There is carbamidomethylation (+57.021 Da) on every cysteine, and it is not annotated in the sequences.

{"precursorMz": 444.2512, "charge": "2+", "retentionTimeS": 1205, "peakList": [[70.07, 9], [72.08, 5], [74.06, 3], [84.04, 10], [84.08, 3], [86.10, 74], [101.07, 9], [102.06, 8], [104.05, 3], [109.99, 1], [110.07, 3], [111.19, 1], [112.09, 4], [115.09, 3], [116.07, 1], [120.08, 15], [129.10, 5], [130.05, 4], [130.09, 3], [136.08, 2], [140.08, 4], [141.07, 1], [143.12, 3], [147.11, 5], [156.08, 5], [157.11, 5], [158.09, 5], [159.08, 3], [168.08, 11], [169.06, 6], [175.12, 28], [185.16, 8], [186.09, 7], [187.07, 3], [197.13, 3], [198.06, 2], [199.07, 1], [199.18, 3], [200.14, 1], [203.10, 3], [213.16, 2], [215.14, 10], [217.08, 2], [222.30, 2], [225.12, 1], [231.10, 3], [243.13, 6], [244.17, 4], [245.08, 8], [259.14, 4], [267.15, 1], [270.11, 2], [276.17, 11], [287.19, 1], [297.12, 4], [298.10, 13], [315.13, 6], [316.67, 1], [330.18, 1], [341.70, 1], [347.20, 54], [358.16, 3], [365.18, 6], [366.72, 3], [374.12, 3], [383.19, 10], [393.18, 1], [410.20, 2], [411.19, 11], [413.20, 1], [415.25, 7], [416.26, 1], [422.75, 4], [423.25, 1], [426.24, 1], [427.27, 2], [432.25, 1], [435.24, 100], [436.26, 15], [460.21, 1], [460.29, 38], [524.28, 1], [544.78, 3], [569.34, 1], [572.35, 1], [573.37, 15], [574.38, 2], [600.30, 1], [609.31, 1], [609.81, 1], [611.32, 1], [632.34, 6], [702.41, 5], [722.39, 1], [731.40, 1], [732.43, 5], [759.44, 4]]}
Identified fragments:
175.12: y1
276.17: y2
347.20: y3
460.29: y4
573.37: y5
287.19: y5 2+
702.41: y6
759.44: y7
186.09: b2
315.13: b3
157.11: y1-H2O
259.14: y2-NH3
330.18: y3-NH3
168.08: b2-H2O
169.06: b2-NH3
297.12: b3-H2O
298.10: b3-NH3
410.20: b4-H2O
411.19: b4-NH3
101.07: a1
158.09: a2
435.24: parent-H2O 2+
159.08: internal GE-CO
187.07: internal GE
215.14: internal EL-CO
225.12: internal EL-H2O
243.13: internal EL
74.06: imm. T
84.04: imm. E-H2O
86.10: imm. L/I
102.06: imm. E
112.09: imm. R-NH3
What it could be:
  QGELLATR - 0.99
Chemical formula: C37H66N12O13 | Calculated mass: 886.4872 Da | Error: +0.7 ppm | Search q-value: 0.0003 | Protein match: transketolase (PSYICH_LOCUS14143, A0A9P0DD90) | Residues: 311-318 | Observed mass: 886.488 Da | Residues the ladder does not order: none

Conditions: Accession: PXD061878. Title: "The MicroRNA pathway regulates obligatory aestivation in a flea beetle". The specimen is from Psylliodes chrysocephalus. Recorded for this sample: material: whole body, adult females (pool of 4). For digestion, trypsin was used. Precursors were fragmented using HCD; instrument: Q Exactive.